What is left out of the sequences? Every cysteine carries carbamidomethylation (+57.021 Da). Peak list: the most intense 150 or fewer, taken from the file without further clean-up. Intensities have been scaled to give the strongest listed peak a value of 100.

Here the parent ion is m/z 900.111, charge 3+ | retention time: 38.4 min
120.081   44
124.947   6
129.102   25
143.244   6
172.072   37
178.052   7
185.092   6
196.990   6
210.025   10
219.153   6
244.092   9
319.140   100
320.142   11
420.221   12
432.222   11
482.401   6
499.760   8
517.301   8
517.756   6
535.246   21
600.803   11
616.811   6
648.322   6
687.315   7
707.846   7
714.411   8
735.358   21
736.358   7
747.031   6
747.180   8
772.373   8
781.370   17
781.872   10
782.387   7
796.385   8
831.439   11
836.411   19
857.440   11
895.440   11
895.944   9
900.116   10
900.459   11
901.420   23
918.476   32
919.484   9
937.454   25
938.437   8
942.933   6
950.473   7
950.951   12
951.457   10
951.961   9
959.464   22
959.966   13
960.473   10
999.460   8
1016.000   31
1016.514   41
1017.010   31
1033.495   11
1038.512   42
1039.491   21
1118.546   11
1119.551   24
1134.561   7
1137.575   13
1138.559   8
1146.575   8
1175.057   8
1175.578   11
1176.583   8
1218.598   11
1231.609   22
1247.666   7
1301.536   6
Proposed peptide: TRQQYLQDLATNEVTTTSLDSASR
Confidence: 90%
Alternative assignments: none in contention
Theoretical neutral mass: 2697.3206 Da; Matched intensity: 30%; Cleavages seen: 11 of 23; Species: Homo sapiens
Interpreted peaks: 420.22: y4, 535.25: y5, 600.80: b10-NH3 2+, 648.32: y6, 707.85: b12-H2O 2+, 735.36: y7, 736.36: y7 M+1, 772.37: b13-H2O 2+, 781.37: b13 2+, 781.87: b13 2+ M+1, 836.41: y8, 900.12: parent 3+, 918.48: b7, 919.48: b7 M+1, 937.45: y9, 1033.50: b8, 1038.51: y10, 1119.55: y11-H2O, 1137.58: y11, 1146.58: b9, 1175.06: b21-NH3 2+

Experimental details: Sampled organism(s): Homo sapiens. Sample details: strain: HUVEC; material: endothelial cell lysate immunoprecipitate; genotype: p130Cas 15F mutant overexpression; treatment: VEGF; time: 60 min; extract: p130Cas IP; method: nanoLC-MS/MS Q Exactive, label-free DDA. Protein digestion was performed with trypsin. Fragmentation method: HCD.